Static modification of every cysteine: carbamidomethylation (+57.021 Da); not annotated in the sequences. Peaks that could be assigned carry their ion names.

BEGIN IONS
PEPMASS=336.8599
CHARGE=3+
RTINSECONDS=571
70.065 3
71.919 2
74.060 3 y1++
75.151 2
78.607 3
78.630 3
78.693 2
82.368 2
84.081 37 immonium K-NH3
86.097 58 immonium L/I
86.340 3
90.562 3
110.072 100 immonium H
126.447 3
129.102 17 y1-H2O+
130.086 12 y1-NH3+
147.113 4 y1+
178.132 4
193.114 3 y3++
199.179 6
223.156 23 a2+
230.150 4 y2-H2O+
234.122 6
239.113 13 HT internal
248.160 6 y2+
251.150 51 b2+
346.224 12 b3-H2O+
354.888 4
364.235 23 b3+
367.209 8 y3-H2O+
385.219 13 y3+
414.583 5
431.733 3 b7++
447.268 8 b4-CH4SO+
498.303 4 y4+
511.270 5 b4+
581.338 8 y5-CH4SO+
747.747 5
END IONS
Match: HLLM[Oxidation]LHTK, 99%
Chemical formula: C45H77N13O11S
Precursor mass error: -0.7 ppm
Intensity explained: 88%
Cleavages seen: 6 of 7
From protein: Inositol polyphosphate-related phosphatase domain-containing protein (SMACR_02726, A0A8S8ZZU0)
Neutral mass: 1007.558 Da

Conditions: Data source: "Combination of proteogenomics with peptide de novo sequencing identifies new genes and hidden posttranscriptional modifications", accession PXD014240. The origin of the sample is Sordaria macrospora. Recorded for this sample: strain: R19027 (wild type); genotype: wild type; genome: PRJNA391581; material: mycelium; time: 7 days; medium: BMM liquid medium; method: trypsin digestion, pH 8. Digest: trypsin.